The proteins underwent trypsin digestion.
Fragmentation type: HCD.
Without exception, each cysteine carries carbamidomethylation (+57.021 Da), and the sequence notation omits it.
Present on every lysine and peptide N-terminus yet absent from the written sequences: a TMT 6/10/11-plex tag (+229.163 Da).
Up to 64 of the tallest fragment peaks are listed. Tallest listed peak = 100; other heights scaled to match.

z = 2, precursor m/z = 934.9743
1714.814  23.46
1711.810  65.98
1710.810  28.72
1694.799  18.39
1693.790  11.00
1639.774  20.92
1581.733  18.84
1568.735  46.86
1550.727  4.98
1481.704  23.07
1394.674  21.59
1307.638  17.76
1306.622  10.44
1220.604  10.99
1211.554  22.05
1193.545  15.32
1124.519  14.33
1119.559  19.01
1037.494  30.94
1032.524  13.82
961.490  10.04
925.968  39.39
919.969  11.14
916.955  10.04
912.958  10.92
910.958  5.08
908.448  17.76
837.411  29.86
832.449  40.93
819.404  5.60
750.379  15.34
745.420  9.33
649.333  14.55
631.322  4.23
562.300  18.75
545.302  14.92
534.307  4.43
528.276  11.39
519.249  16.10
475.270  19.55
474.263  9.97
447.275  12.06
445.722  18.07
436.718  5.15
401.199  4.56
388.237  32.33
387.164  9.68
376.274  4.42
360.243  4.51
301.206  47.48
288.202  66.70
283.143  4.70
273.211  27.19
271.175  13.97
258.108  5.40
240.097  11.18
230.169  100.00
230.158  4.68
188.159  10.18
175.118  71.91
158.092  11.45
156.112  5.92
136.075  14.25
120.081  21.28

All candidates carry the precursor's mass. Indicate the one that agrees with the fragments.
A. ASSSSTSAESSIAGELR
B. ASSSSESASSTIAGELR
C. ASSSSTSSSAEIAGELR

A. Compare the matched b and y ions: 26 for A, 17 for B and 21 for C.

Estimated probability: 0.99
Assignments:
m/z 230.169: intact tag
m/z 175.118: y1
m/z 288.202: y2
m/z 301.206: b1
m/z 1568.735: y16
m/z 832.449: y8
m/z 925.968: p-H2O++
m/z 388.237: b2
m/z 1037.494: b9
m/z 837.411: b7
m/z 273.211: a1
m/z 1481.704: y15
m/z 1211.554: b11
m/z 1394.674: y14
m/z 475.270: b3
m/z 1119.559: y11
m/z 1581.733: b15
m/z 562.300: b4
m/z 908.448: b8
m/z 1307.638: y13
m/z 750.379: b6
m/z 1193.545: b11-H2O
m/z 545.302: y5
m/z 649.333: b5
m/z 1124.519: b10
m/z 271.175: y2-NH3
m/z 1032.524: y10
m/z 447.275: a3
m/z 158.092: y1-NH3
m/z 528.276: y5-NH3
m/z 240.097: internal AGE-H2O
m/z 1220.604: y12
m/z 1306.622: b12-H2O
m/z 961.490: y9
m/z 474.263: y4
m/z 745.420: y7
m/z 819.404: b7-H2O
m/z 258.108: internal AGE
m/z 1550.727: y16-H2O
m/z 360.243: a2
m/z 534.307: a4
m/z 631.322: b5-H2O